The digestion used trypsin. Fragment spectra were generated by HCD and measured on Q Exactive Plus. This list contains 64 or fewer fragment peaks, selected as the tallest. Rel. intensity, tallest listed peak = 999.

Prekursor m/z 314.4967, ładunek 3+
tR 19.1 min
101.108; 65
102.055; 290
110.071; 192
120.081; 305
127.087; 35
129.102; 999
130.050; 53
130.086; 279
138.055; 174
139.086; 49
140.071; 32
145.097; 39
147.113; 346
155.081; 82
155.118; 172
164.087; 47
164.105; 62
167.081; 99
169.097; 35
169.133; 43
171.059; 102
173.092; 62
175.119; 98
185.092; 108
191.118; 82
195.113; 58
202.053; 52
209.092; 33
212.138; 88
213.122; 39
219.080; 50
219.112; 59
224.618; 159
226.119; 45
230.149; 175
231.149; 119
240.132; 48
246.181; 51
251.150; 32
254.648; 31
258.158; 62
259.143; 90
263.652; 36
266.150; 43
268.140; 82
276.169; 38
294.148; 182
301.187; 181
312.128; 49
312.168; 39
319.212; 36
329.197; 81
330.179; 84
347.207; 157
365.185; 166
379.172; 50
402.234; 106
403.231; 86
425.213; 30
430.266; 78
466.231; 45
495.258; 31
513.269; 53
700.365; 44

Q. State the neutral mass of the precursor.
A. It comes to 940.468 Da, via (m/z − 1.00728) × 3.

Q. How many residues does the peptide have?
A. Residues: 8.

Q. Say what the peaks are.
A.
a(1): 101.11
immonium E: 102.06
immonium F: 120.08
y(1)-H2O: 129.10
y(1)-NH3: 130.09
y(1): 147.11
y(2)-CH4SO: 230.15
b(2)-H2O: 258.16
b(2)-NH3: 259.14
b(2): 276.17
y(2): 294.15
y(3)-CH4SO: 301.19
a(3): 319.21
b(3)-H2O: 329.20
b(3)-NH3: 330.18
b(3): 347.21
y(3): 365.19
y(4)-CH4SO: 402.23
y(4): 466.23

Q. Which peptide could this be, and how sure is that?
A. KFAETAM[Oxidation]K
Conf.: 99%
Next best: none found

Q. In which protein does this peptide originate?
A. Receptor-like protein kinase FERONIA (FER, Q9SCZ4), residues 781 to 788; number of other genes with the same peptide: 4.